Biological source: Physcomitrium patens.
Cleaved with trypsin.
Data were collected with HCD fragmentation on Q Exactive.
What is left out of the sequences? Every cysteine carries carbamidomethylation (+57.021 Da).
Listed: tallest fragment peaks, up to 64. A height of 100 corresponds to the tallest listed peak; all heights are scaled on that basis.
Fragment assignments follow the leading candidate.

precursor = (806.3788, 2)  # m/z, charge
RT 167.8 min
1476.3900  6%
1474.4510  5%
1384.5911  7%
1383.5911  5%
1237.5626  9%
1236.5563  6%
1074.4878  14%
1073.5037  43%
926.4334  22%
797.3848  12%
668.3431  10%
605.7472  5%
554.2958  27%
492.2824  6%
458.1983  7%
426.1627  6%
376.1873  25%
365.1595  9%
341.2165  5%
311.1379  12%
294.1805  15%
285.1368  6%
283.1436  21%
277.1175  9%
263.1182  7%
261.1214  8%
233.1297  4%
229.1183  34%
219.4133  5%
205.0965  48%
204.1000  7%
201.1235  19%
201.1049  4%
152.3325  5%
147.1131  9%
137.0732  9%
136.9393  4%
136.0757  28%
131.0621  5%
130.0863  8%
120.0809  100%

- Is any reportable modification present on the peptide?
  No, none to report.

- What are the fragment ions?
  120.08: Imm-F | 1073.50: y8 | 229.12: b2 | 136.08: Imm-Y | 554.30: y4 | 376.19: b3 | 926.43: y7 | 283.14: int FY-CO | 201.12: a2 | 294.18: y2 | 797.38: y6 | 311.14: int FY | 668.34: y5 | 147.11: y1 | 277.12: int FE | 261.12: int PY | 130.09: y1-NH3 | 1236.56: y9 | 233.13: int PY-CO

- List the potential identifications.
  * LDFYFEENPYFK, probability 90%

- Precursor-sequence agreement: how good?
  Calculated m/z: 806.3719; error: +8.5 ppm.

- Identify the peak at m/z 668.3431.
  m/z 668.3431: y5, the last 5 residues (NPYFK), charge 1+.

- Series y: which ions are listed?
  y1, y2, y4, y5, y6, y7, y8 and y9.